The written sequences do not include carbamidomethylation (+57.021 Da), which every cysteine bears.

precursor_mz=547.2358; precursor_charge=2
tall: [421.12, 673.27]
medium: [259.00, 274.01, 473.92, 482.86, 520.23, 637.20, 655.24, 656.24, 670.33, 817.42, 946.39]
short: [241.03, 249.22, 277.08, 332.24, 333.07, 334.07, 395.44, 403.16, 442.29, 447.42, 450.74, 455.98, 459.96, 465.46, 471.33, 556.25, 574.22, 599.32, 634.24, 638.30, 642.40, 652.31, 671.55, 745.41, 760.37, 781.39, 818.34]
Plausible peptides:
1. TSSPSNVSGEE, very strong, 99%
Modifications: none | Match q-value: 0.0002 | Protein's organism: Schizosaccharomyces pombe | Neutral mass: 1092.457 Da | Stretches of unproven order: T1-S3, P4-S5
Identified fragments:
- 421.12: y4
- 673.27: b7
- 656.24: b7-17
- 520.23: y5
- 817.42: b9
- 655.24: b7-18
- 259.00: y2-18 or b3-17
- 946.39: b10
- 818.34: y8
- 277.08: y2
- 760.37: b8
- 574.22: b6
- 403.16: y4-18
- 442.29: b5-18
- 634.24: y6
- 556.25: b6-18
- 334.07: y3

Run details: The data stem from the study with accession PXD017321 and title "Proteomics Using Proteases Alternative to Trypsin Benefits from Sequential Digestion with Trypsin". Origin (species): Schizosaccharomyces pombe OY26. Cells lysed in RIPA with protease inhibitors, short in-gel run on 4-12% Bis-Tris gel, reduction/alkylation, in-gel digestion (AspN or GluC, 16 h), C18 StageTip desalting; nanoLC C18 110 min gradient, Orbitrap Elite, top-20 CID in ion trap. Experimental condition: strain: oy26; material: whole cell lysate; extract: in-gel digest with GluC. Digested with Glu-C. Fragment spectra were generated by CID and measured on LTQ Orbitrap Elite. Low-resolution MS/MS; allow 0.5 m/z on fragment masses.